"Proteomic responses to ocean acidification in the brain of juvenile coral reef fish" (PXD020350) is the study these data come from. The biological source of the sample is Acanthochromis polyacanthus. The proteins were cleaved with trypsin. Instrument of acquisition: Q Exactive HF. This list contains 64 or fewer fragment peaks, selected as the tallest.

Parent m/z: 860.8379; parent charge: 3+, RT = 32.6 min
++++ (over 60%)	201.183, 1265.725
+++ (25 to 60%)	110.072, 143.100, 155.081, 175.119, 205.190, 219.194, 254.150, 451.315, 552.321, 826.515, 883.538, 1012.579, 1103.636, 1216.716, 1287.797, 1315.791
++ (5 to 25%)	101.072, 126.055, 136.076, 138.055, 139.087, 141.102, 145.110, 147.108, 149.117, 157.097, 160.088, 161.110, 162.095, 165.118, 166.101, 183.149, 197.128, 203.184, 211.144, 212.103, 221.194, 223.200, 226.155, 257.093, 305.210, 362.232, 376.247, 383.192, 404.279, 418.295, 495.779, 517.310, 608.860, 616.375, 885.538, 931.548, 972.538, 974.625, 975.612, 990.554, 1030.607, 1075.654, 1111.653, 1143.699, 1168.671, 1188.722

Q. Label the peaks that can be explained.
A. 101.072 [immonium Q] | 175.119 [y1] | 254.150 [int VPG] | 383.192 [int PGVE] | 418.295 [b1] | 495.779 [b6++] | 517.310 [y4] | 552.321 [b7++] | 608.860 [b8++] | 616.375 [y5] | 826.515 [y7] | 883.538 [y8] | 972.538 [b6-H2O] | 990.554 [b6] | 1012.579 [y9] | 1103.636 [b7] | 1111.653 [y10] | 1168.671 [y11] | 1188.722 [a8] | 1216.716 [b8] | 1265.725 [y12] | 1287.797 [a9] | 1315.791 [b9]

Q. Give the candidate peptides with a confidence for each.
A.
1. [+304.2054]-LREGETIIVPGVEGPIVTQIR | near certain, 99%

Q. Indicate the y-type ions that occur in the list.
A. y1, y4, y5, y7, y8, y9, y10, y11 and y12.

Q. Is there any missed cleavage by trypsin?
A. The count is 1, after R2.

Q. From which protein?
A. Eukaryotic translation initiation factor 5B (A0A3Q1EHN0), residues 851 to 871.

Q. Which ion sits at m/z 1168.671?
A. The ion observed at m/z 1168.671 is y11. It represents the last 11 residues (GVEGPIVTQIR), charge 1+.